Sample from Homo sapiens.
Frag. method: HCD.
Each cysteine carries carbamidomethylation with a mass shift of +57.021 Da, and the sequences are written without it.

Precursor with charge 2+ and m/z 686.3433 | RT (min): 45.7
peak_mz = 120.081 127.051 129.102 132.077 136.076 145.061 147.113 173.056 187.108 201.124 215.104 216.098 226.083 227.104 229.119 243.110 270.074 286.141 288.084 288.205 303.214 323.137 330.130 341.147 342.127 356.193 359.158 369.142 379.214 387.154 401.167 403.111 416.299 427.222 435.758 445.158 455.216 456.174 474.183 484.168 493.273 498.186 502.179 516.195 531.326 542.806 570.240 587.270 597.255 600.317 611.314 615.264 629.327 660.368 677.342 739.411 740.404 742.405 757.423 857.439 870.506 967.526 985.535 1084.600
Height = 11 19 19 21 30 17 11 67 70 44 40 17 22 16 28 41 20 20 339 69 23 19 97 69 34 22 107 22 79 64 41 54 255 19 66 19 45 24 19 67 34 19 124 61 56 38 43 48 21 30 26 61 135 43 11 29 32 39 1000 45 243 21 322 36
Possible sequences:
1. GDDVDLPEDLRK - 0.99
Modifications: none | Elemental formula: C57H94N16O23 | Calculated monoisotopic mass: 1370.6678 Da | Share of listed intensity explained: 80% | Protein match: Complexin-4 (CPLX4, Q7Z7G2) | Location: 97-108 | Residues the ladder does not order: G1-D2
Fragment annotation: 147.113 [y1], 303.214 [y2], 416.299 [y3], 531.326 [y4], 660.368 [y5], 757.423 [y6], 379.214 [y6^2], 870.506 [y7], 435.758 [y7^2], 985.535 [y8], 493.273 [y8^2], 1084.600 [y9], 542.806 [y9^2], 600.317 [y10^2], 173.056 [b2], 288.084 [b3], 387.154 [b4], 502.179 [b5], 615.264 [b6], 129.102 [y1-H2O], 739.411 [y6-H2O], 967.526 [y8-H2O], 270.074 [b3-H2O], 369.142 [b4-H2O], 484.168 [b5-H2O], 597.255 [b6-H2O], 145.061 [a2], 359.158 [a4], 474.183 [a5], 587.270 [a6], 677.342 [precursor-H2O^2], 187.108 [internal-DV-CO], 201.124 [internal-DL-CO], 215.104 [internal-DV], 227.104 [internal-PE], 229.119 [internal-DL], 330.130 [internal-DDV], 445.158 [internal-DDVD], 455.216 [internal-DLPE], 611.314 [internal-PEDLR]